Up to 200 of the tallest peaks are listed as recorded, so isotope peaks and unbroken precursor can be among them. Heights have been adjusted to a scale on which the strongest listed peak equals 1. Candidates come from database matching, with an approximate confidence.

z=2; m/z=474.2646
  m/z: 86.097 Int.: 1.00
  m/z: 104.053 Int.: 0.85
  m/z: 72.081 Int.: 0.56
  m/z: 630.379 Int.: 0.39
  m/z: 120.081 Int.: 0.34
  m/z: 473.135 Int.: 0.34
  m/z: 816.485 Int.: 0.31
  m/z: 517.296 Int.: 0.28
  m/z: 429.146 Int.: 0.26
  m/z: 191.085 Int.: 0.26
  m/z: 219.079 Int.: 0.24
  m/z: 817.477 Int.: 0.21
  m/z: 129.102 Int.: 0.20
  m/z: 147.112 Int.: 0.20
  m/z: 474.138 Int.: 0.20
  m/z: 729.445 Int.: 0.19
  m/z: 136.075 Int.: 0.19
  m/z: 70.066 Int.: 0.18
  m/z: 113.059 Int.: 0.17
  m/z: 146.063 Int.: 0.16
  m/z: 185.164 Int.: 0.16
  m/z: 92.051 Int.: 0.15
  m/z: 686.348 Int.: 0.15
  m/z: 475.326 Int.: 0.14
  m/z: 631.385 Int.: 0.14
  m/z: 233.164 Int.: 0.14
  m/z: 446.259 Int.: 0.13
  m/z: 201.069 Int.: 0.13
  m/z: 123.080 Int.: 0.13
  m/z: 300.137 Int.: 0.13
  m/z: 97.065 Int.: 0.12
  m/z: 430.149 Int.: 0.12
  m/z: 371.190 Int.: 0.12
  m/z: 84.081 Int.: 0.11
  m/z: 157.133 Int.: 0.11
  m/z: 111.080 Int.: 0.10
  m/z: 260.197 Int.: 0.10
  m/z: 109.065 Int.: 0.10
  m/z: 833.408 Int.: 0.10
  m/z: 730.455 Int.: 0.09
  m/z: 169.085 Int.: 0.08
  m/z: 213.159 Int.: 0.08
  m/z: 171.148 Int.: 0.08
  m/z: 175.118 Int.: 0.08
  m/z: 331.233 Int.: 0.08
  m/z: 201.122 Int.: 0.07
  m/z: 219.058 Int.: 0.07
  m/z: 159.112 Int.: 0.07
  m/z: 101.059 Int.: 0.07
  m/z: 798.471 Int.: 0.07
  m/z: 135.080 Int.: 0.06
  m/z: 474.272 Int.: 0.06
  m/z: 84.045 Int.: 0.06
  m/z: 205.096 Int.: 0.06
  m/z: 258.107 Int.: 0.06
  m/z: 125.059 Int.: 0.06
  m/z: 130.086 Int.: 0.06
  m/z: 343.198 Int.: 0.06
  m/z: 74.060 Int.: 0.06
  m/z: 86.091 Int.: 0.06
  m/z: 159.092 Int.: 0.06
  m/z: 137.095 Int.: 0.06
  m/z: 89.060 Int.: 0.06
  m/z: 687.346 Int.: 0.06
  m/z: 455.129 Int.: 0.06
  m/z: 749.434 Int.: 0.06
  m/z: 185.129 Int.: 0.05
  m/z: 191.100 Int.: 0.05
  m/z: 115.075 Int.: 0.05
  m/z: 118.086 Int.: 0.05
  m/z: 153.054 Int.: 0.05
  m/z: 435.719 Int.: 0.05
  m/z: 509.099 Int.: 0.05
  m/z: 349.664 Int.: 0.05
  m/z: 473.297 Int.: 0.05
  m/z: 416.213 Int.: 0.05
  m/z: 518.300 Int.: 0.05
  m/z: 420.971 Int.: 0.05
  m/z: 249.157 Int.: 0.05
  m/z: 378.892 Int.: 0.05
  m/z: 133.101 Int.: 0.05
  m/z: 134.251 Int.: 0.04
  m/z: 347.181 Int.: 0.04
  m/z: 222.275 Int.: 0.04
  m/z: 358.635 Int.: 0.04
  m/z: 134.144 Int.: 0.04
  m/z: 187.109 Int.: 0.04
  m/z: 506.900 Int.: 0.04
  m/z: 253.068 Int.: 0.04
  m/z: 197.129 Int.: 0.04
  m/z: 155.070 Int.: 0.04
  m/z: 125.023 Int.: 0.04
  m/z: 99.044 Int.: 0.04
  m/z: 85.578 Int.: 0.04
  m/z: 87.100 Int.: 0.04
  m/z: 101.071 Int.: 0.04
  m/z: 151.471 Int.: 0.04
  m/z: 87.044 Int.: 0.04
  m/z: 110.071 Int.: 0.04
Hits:
- MSVLADALK [high, 99%]
Chemical formula: C41H74N10O13S
Calculated monoisotopic mass: 946.5158 Da
Error: -1.2 ppm
Cleavages seen: 8 of 8
What each peak is: V immonium = 72.081; K-NH3 immonium = 84.081; L/I immonium = 86.097; L/I immonium iso1 = 87.100; M immonium = 104.053; y1-H2O = 129.102; y1-NH3 = 130.086; y1 = 147.112; internal LA-CO = 157.133; internal SV-CO = 159.112; internal LA = 185.129; internal VL-CO = 185.164; internal SV = 187.109; a2 = 191.085; b2-H2O = 201.069; internal VL = 213.159; b2 = 219.079; internal ADA = 258.107; y2 = 260.197; b3-H2O = 300.137; y3 = 331.233; internal LADA = 371.190; y4 = 446.259; y5 = 517.296; y5 iso1 = 518.300; y6 = 630.379; y6 iso1 = 631.385; y7 = 729.445; y7 iso1 = 730.455; y8-H2O = 798.471; y8 = 816.485

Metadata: Digestion protease: trypsin. The instrument was Q Exactive, and the fragmentation method was HCD.